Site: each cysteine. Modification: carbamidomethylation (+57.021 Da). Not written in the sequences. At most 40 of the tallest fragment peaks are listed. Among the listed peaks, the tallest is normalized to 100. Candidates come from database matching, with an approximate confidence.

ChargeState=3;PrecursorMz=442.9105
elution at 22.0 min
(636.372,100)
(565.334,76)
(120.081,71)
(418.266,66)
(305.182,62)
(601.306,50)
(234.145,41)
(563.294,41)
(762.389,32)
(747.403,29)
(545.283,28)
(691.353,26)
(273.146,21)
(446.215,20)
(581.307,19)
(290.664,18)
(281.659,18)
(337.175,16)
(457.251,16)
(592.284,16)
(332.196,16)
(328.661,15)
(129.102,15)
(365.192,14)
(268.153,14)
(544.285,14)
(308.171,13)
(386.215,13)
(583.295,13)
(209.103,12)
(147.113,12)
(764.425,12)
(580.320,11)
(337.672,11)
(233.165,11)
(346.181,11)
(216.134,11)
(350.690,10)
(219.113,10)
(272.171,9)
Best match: VAHGPTQAFLASK (confident)
Modifications: none | Theoretical neutral mass: 1325.7092 Da | Error: +0.4 ppm | Intensity explained: 72% | Cleavages seen: 9 of 12 | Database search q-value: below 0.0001
Ion assignments: y6 at 636.37; y5 at 565.33; imm. F at 120.08; y4 at 418.27; y3 at 305.18; y2 at 234.15; b6 at 563.29; b8 at 762.39; y7-NH3 at 747.40; b6-H2O at 545.28; b7 at 691.35; b6-H2O++ at 273.15; b7-H2O++ at 337.18; int. AFL at 332.20; y1-H2O at 129.10; b4 at 365.19; b3 at 308.17; int. AH at 209.10; y1 at 147.11; y7 at 764.43; b7++ at 346.18; y2-H2O at 216.13; int. AF at 219.11
Probably co-isolated: SVHGSLFGSANPR (3+), giving y2 at 272.17; y3 at 386.22; y4 at 457.25; y5 at 544.29; b6 at 581.31; y6 at 601.31

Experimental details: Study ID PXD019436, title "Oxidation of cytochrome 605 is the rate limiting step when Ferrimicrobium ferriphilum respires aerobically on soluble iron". Organism of origin: Ferrimicrobium acidiphilum DSM 19497. Conditions of this sample: strain: DSM 19497; material: cells. The protein sample was treated with trypsin for digestion. Fragmentation: HCD; instrument: Orbitrap Fusion.